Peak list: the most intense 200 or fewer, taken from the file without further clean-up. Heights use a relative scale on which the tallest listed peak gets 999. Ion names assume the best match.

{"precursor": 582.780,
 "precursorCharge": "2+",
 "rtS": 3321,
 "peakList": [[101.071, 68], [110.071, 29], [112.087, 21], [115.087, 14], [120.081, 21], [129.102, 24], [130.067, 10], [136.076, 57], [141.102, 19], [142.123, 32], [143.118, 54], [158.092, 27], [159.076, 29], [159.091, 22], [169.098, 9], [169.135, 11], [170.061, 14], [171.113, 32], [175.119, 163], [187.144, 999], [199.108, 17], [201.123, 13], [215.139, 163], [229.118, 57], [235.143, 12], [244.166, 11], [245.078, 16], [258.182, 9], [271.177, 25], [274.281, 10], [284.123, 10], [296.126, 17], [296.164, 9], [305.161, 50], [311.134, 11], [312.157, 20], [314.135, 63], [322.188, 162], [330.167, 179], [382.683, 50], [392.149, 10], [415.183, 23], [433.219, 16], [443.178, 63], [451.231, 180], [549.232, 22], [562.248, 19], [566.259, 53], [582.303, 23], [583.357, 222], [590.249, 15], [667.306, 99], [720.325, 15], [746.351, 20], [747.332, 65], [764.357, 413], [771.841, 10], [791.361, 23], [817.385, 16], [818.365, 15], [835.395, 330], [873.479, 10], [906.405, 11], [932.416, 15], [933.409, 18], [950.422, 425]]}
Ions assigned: 112.087 immonium R-NH3 | 120.081 immonium F | 141.102 internal AP-CO | 158.092 y1-NH3 | 169.098 internal AP | 171.113 internal PT-CO | 175.119 y1 | 187.144 a2 | 199.108 internal PT | 201.123 internal LD-CO | 215.139 b2 | 229.118 internal LD | 245.078 internal DE | 284.123 internal DAP | 296.126 internal PTD-H2O | 305.161 y2-NH3 | 312.157 b3-H2O | 314.135 internal PTD | 322.188 y2 | 330.167 b3 | 382.683 y6^2 | 392.149 internal DEF | 433.219 y3-H2O | 443.178 internal PTDE | 451.231 y3 | 549.232 y4-NH3 | 566.259 y4 | 590.249 internal PTDEF | 667.306 y5 | 746.351 y6-H2O | 747.332 y6-NH3 | 764.357 y6 | 817.385 y7-H2O | 818.365 y7-NH3 | 835.395 y7 | 932.416 y8-H2O | 950.422 y8
Putative peptide: TLDAPTDEFR - 99%
Mods: none | Theoretical neutral mass: 1163.5459 Da | Intensity explained: 82% | Cleavages seen: 8 of 9 | Source protein: Phosphoenolpyruvate synthase (ppsA, A0A558G8R4) | Position in protein: 546-555 | Organism: Haloferax volcanii | Precursor neutral mass: 1163.545 Da

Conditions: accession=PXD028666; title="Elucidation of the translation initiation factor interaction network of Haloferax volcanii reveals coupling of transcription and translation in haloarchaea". The sample under study is from Haloferax volcanii. Sample conditions: material: cytoplasmic extract, nickel affinity eluate; extract: His6-tag co-affinity isolation, tryptic digest. Digestion of the proteins employed trypsin. Mass spectrometer LTQ Orbitrap Velos, fragmentation HCD.